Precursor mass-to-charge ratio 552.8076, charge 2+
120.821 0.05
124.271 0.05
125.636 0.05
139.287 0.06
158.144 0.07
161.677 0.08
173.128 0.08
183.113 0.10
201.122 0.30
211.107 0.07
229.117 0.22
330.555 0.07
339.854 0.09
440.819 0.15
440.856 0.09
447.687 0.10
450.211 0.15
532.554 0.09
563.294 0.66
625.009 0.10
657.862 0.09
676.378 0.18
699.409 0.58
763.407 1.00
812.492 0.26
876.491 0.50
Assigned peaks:
- 763.407: y6
- 563.294: y4
- 699.409: y6-CH4SO
- 876.491: y7
- 201.122: a2
- 812.492: y7-CH4SO
- 229.117: b2
- 676.378: y5
- 450.211: y3
- 211.107: b2-H2O
Interpretation: EVISILM[Oxidation]QR
P(correct): 99%
Close rivals: none in contention
Mods: oxidation on M7; Chemical formula: C47H85N13O15S; Precursor mass error: -0.2 ppm; Explained intensity: 75%; Order taken from the database: E1-V2, M7-R9

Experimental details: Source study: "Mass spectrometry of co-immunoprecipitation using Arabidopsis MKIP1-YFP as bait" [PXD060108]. Organism of origin: Arabidopsis thaliana. Conditions of this sample: strain: Col-0; extract: anti-YFP co-immunoprecipitate. The proteins were cleaved with trypsin. Acquisition was done on Q Exactive. Processing: isotope clusters collapsed and converted to charge 1; other peaks left as measured.